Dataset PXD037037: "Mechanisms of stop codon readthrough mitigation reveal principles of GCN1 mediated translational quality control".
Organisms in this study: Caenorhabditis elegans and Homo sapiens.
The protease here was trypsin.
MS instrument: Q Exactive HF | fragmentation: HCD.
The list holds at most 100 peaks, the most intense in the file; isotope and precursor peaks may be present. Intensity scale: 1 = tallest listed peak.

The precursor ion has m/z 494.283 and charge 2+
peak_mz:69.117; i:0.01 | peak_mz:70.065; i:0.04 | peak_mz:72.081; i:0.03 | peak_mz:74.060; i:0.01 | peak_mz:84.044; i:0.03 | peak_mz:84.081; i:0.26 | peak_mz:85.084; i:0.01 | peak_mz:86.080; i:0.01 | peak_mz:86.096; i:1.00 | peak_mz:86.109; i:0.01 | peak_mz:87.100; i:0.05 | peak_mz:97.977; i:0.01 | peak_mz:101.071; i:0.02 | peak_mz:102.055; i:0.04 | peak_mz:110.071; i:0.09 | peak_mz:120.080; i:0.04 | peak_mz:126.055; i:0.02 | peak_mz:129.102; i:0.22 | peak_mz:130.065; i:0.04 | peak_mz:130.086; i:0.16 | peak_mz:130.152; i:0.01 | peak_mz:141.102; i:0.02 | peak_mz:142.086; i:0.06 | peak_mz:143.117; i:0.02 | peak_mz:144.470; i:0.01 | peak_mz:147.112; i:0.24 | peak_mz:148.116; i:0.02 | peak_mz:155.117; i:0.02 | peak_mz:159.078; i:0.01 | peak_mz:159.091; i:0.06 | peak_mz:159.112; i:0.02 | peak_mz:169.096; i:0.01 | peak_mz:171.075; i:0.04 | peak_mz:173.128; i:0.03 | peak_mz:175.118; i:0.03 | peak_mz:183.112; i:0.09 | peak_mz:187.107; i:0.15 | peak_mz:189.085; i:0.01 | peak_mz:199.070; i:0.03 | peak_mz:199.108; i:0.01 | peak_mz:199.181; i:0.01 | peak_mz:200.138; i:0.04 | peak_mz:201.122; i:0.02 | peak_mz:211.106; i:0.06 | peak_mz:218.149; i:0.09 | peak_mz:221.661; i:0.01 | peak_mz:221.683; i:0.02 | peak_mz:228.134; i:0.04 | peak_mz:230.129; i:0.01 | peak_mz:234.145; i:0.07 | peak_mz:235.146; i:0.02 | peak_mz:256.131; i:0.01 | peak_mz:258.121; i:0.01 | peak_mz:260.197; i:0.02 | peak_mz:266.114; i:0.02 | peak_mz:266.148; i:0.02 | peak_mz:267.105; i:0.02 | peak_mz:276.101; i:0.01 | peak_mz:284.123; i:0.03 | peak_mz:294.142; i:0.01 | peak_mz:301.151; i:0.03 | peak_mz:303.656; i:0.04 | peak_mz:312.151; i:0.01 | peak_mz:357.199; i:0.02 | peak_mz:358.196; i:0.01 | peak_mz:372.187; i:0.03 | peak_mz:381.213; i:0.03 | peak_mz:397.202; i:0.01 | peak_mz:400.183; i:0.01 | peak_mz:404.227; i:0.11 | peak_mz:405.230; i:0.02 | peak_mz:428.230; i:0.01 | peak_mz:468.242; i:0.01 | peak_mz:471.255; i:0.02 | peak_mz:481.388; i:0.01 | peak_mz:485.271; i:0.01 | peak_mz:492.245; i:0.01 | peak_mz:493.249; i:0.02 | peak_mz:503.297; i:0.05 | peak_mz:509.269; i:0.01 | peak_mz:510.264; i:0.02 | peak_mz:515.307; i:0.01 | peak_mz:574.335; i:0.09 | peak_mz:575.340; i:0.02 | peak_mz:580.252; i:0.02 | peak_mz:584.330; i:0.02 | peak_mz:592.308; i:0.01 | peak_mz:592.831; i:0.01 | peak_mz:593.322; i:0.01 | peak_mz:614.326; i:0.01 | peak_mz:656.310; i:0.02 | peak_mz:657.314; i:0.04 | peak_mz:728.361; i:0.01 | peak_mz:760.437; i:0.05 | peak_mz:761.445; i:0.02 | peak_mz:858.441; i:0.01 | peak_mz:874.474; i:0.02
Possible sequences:
#1 LNK[+58.0055]AVWAK [0.75]
#2 something unlisted [0.25]
Observed mass: 986.551 Da
Identified fragments:
  72.081 V immonium
  84.081 K-NH3 immonium
  85.084 K-NH3 immonium 13C
  86.096 L/I immonium
  87.100 L/I immonium 13C
  129.102 y1-H2O
  130.086 y1-NH3
  147.112 y1
  148.116 y1 13C
  159.091 W immonium
  200.138 a2
  201.122 y2-NH3
  211.106 b2-NH3
  218.149 y2
  228.134 b2
  230.129 int(WA-CO)
  258.121 int(WA)
  301.151 int(NK[+58.0055])
  372.187 int(NK[+58.0055]A)
  404.227 y3
  405.230 y3 13C
  428.230 int(AVWA)
  468.242 b4-NH3
  471.255 int(NK[+58.0055]AV)
  485.271 b4
  503.297 y4
  574.335 y5
  575.340 y5 13C
  760.437 y6
  761.445 y6 13C
  874.474 y7